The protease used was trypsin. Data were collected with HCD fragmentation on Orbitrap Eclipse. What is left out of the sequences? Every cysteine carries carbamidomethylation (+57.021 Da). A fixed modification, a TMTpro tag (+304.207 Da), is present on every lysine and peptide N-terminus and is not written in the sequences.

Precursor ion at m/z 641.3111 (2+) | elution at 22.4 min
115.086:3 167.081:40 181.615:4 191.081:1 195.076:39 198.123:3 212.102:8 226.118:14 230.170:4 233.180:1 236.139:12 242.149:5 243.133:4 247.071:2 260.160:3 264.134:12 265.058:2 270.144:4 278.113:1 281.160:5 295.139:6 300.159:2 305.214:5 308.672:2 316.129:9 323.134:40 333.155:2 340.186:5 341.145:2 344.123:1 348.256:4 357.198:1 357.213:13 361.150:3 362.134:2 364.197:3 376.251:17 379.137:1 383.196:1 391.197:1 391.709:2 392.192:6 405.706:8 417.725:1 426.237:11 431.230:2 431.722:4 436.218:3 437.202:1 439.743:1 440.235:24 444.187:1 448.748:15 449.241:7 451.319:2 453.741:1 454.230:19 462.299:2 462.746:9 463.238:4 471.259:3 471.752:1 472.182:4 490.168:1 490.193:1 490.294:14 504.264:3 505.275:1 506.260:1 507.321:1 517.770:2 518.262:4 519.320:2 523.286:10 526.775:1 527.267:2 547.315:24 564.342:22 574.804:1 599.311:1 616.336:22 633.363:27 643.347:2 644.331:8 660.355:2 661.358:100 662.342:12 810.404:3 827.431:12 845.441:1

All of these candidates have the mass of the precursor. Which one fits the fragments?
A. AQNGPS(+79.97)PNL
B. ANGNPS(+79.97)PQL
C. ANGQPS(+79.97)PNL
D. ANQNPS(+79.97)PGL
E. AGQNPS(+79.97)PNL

Which one? B, ANGNPS(+79.97)PQL. Matched b and y ions stand at 1 for A, 6 for B, 3 for C, 2 for D and 1 for E.

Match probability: 0.99
Peak assignments: b4 (661.358), a4 (633.363), b3 (547.315), b1 (376.251), b2 (490.294), y3 (357.213), b6-H3PO4 (827.431), y4-H3PO4 (426.237), y5-H3PO4 (523.286), b4-NH3 (644.331), y2-H2O (242.149), y3-NH3 (340.186), intact tag (305.214), a1 (348.256), y2-NH3 (243.133), y2 (260.160), a3 (519.320), a2 (462.299), b4-H2O (643.347), internal-PS(+79.97)PQ (490.168)